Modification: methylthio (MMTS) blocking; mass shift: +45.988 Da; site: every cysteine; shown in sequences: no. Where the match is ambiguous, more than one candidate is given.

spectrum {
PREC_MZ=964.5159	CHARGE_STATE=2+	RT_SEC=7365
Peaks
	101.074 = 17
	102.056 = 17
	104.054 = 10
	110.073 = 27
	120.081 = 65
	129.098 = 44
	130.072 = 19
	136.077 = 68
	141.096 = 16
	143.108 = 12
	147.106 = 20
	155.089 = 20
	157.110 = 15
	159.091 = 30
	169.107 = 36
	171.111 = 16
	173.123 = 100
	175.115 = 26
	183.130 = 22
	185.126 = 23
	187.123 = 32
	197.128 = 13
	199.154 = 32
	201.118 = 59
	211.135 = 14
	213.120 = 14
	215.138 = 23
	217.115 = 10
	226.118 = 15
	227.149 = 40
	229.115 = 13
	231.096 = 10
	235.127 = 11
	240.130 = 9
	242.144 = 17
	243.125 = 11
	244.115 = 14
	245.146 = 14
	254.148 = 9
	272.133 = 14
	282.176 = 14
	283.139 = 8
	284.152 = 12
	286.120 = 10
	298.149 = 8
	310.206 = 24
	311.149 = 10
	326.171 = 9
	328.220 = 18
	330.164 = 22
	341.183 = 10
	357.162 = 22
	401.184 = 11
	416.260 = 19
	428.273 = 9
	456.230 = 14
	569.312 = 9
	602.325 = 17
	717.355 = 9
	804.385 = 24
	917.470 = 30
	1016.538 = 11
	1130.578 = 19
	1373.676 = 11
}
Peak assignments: {"y3": 416.260, "y5": 602.325, "y6": 717.355, "y7": 804.385, "y8": 917.470, "y9": 1016.538, "y10": 1130.578, "y12": 1373.676, "b3": 328.220, "y1-H2O": 157.110, "W immonium": 159.091}
What it could be: {"LLTLNGWNVLSDADQIR": "85%"}
Molecular formula: C85H138N24O27; Monoisotopic mass: 1927.0163 Da; Error: +0.5 ppm; Cleavages seen: 9 of 16; From protein: Tyrosine-protein phosphatase domain-containing protein (KY290_010955, A0ABQ7W178); Protein positions: 217-233; Taxon: Solanum tuberosum; Measured neutral mass: 1927.017 Da; Residues whose order the peaks leave open: L1-T3, L4-N5, G6-W7, A13-D14, Q15-R17

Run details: The sample analysed here came from Solanum tuberosum. Digestion enzyme: trypsin. The peptides were measured on Q Exactive.